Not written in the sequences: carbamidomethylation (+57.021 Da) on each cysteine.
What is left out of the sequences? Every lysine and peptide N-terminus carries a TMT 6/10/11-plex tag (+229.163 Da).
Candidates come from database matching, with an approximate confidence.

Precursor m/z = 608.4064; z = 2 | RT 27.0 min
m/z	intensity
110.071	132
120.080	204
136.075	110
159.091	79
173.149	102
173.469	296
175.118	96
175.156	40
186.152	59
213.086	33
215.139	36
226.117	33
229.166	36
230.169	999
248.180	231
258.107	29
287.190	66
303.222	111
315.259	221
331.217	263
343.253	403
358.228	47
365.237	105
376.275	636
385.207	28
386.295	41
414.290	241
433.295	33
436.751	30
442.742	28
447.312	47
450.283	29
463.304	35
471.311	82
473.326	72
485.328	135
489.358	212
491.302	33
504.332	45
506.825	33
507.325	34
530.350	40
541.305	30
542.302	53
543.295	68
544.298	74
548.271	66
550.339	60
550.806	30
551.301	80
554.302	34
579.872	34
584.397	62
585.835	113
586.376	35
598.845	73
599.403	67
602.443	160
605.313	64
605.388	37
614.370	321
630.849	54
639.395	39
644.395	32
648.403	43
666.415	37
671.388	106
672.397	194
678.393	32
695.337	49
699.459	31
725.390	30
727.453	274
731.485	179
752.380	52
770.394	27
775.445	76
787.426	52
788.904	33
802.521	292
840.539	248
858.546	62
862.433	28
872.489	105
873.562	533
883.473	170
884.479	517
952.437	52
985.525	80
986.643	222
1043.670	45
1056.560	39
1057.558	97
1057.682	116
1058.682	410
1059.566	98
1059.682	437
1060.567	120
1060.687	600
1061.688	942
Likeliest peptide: IAAELIK - tentative, 45%; IAAELLK - speculative, 30%; LAAELLK - speculative, 20%
I/L variants: identical fragment masses.
Precursor neutral mass: 1214.798 Da
Assignments for the first candidate: y1 376.275, y2 489.358, y3 602.443, y4 731.485, y5 802.521, y6 873.562, b1 343.253, b2 414.290, b3 485.328, b4 614.370, b5 727.453, b6 840.539, a1 315.259, a2 386.295, a4 586.376, a5 699.459, prec-H2O^2 599.403, int(AAEL) 385.207, cleaved tag 230.169

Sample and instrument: The material is from Thermochaetoides thermophila. The sample: strain: CGMCC 3.17990; material: mycelium; medium: CCM medium; time: 3 days growth; temperature: 30, 50 and 55 °C mixed in one TMT set; fraction: 14. Enzyme: trypsin. These are HCD spectra acquired on Q Exactive Plus.